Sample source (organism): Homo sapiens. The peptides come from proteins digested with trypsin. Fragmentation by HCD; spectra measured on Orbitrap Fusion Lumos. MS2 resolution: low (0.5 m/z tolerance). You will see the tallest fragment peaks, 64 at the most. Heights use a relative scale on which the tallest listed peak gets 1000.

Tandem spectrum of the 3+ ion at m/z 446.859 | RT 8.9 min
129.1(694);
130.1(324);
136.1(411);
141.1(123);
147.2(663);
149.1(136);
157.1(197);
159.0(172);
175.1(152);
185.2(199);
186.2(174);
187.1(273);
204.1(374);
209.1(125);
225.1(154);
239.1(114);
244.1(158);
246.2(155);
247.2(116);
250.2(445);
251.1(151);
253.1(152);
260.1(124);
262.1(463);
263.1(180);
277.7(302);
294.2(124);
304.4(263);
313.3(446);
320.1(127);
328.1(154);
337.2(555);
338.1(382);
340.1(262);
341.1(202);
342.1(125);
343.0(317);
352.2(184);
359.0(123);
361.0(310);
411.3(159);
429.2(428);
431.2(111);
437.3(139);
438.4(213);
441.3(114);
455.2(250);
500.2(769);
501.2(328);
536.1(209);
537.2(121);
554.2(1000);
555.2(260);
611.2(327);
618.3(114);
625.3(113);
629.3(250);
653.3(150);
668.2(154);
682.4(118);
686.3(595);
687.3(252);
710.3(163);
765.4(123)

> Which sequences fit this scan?
VDHSDVGEYSCK - 99%

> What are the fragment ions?
554.2: b5, 500.2: y4, 129.1: y1-H2O, 147.2: y1, 686.3: y6, 337.2: y3, 250.2: y2, 136.1: Y immonium, 501.2: y4 M+1, 277.7: b5^2+, 187.1: a2, 555.2: b5 M+1, 687.3: y6 M+1, 629.3: y5, 352.2: b3, 710.3: b7, 411.3: a4 or b8-H2O^2+, 653.3: b6, 320.1: y3-NH3

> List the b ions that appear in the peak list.
b3, b5, b6 and b7.

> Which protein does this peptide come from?
Titin (TTN, Q8WZ42), residues 8009 to 8020.

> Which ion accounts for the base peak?
Ion: b5. m/z: 554.2. Corresponds to the first 5 residues (VDHSD), charge 1+.